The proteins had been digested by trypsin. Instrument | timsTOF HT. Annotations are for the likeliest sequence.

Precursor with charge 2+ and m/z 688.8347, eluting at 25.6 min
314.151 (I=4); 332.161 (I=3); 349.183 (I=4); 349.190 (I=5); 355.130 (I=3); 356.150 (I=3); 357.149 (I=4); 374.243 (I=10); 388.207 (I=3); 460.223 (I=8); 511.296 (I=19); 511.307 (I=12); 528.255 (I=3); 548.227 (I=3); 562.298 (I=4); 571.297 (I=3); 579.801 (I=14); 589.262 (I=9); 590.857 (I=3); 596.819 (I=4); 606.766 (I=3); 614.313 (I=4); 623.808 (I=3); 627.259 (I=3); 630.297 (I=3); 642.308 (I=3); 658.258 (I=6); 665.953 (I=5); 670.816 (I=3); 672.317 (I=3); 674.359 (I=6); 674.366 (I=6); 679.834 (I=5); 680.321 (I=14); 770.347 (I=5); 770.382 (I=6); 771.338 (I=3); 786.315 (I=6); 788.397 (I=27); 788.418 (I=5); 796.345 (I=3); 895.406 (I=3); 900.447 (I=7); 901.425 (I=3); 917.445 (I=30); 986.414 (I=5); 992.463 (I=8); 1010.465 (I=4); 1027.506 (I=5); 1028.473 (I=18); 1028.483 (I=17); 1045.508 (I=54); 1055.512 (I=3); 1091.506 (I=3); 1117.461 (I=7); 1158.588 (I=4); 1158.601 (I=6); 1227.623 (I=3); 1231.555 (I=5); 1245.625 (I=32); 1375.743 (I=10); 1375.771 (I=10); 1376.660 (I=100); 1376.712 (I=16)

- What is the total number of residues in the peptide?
  11 residues in total.

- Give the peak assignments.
  y3 (374.243), y4 (511.296), y5 (674.359), y6 (788.397), y7 (917.445), y8 (1045.508), y9 (1158.588), y9++ (579.801), y10 (1245.625), b3 (332.161), b4 (460.223), b5 (589.262), b9 (1117.461), y8-H2O (1027.506), y8-NH3 (1028.483), y10-H2O (1227.623), y10-H2O++ (614.313), b3-H2O (314.151), b8-NH3 (986.414), b10-H2O++ (606.766), prec-H2O++ (679.834), prec-NH3++ (680.321), prec (1376.660), internal YHNI (528.255)

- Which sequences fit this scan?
  - MSIQENYHNIK, high

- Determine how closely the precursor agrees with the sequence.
  Theory gives m/z 688.8350; the error is then -0.4 ppm.

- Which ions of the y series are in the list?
  y3, y4, y5, y6, y7, y8, y9 and y10.

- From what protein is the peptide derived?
  Pyridoxal phosphate homeostasis protein (D1632_10105, A0A3M7LAZ3), residues 1 to 11.